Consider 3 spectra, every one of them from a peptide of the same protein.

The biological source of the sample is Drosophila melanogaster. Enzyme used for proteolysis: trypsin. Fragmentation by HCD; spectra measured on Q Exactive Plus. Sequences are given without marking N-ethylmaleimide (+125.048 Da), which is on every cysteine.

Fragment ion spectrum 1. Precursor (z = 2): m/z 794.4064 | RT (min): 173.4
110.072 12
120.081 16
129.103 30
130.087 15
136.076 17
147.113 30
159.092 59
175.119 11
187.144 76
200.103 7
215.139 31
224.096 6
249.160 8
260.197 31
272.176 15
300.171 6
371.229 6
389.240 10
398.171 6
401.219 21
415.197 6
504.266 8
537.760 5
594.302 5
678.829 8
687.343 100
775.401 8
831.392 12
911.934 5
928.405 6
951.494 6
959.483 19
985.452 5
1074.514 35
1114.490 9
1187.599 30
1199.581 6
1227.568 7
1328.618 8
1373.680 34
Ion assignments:
m/z 147.113: y1
m/z 260.197: y2
m/z 389.240: y3
m/z 504.266: y4
m/z 831.392: y6
m/z 959.483: y7
m/z 1074.514: y8
m/z 537.760: y8++
m/z 1187.599: y9
m/z 594.302: y9++
m/z 1373.680: y10
m/z 687.343: y10++
m/z 215.139: b2
m/z 401.219: b3
m/z 1199.581: b9
m/z 1328.618: b10
m/z 129.103: y1-H2O
m/z 130.087: y1-NH3
m/z 371.229: y3-H2O
m/z 678.829: y10-NH3++
m/z 187.144: a2
m/z 272.176: IW-CO internal
m/z 300.171: IW internal
m/z 415.197: WLD internal
m/z 159.092: Imm-W
Likeliest peptide: TIWLDKCVDELK [0.99]

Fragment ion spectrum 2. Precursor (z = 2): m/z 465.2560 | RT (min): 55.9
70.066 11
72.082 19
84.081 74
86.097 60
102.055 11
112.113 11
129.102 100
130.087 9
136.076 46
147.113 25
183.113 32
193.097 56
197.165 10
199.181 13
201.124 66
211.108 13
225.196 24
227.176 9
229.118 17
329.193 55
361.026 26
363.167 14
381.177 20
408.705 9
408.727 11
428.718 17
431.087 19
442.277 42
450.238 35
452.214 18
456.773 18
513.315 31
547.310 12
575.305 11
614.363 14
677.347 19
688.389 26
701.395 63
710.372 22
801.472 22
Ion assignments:
m/z 329.193: y3
m/z 442.277: y4
m/z 513.315: y5
m/z 614.363: y6
m/z 701.395: y7
m/z 229.118: b2
m/z 211.108: b2-H2O
m/z 102.055: a1
m/z 201.124: a2
m/z 70.066: Imm-P
m/z 72.082: Imm-V
m/z 86.097: Imm-L/I
Likeliest peptide: EVSTALGPR [0.99]

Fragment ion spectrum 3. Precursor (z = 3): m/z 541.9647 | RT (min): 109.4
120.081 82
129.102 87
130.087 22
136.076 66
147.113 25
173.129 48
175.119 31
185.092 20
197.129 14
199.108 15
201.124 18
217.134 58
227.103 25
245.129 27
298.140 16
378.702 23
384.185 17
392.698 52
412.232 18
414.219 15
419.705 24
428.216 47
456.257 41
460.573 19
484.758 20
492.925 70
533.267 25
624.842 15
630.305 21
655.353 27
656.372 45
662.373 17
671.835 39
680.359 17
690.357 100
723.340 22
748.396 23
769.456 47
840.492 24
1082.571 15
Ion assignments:
m/z 175.119: y1
m/z 456.257: y4
m/z 656.372: y6
m/z 769.456: y7
m/z 840.492: y8
m/z 655.353: y12++
m/z 748.396: y13++
m/z 392.698: b6++
m/z 428.216: b7++
m/z 484.758: b8++
m/z 630.305: b5-NH3
m/z 384.185: b6-NH3++
m/z 419.705: b7-NH3++
m/z 173.129: LS-CO internal
m/z 185.092: SP internal
m/z 201.124: LS internal
m/z 120.081: Imm-F
Likeliest peptide: KWFANHALLSPPSR [0.99]

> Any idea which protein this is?
Probable ubiquitin carboxyl-terminal hydrolase FAF (faf, P55824).